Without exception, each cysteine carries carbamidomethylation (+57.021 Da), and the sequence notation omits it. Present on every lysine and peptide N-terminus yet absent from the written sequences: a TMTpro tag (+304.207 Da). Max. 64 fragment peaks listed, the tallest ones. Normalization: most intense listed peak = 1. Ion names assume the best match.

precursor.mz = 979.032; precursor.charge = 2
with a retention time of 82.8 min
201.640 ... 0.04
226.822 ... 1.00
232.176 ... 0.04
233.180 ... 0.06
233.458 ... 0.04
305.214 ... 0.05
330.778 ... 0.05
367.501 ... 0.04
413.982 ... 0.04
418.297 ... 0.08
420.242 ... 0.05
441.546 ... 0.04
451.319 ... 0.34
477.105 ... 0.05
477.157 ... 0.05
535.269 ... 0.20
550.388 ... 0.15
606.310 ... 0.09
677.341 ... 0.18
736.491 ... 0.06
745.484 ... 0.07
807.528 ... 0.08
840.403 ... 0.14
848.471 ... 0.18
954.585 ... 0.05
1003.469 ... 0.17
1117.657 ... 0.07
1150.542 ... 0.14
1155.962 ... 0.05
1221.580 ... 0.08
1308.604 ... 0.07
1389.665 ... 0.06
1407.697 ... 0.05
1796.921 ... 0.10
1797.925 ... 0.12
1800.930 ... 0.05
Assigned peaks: 451.319 -> y1, 550.388 -> y2, 736.491 -> y4, 807.528 -> y5, 954.585 -> y6, 1117.657 -> y7, 420.242 -> b1, 535.269 -> b2, 606.310 -> b3, 677.341 -> b4, 840.403 -> b5, 1003.469 -> b6, 1150.542 -> b7, 1221.580 -> b8, 1308.604 -> b9, 1407.697 -> b10, 1389.665 -> b10-H2O, 305.214 -> whole tag
Candidate sequences:
1) DDAAYYFASVVK 0.99
PTMs: only the fixed ones
Intensity explained: 49%
Backbone bonds with an ion: 11 of 11
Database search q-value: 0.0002
Precursor neutral mass: 1956.049 Da
Residues the ladder does not order: none

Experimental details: Protease used: trypsin. Analysis was carried out on Orbitrap Fusion Lumos.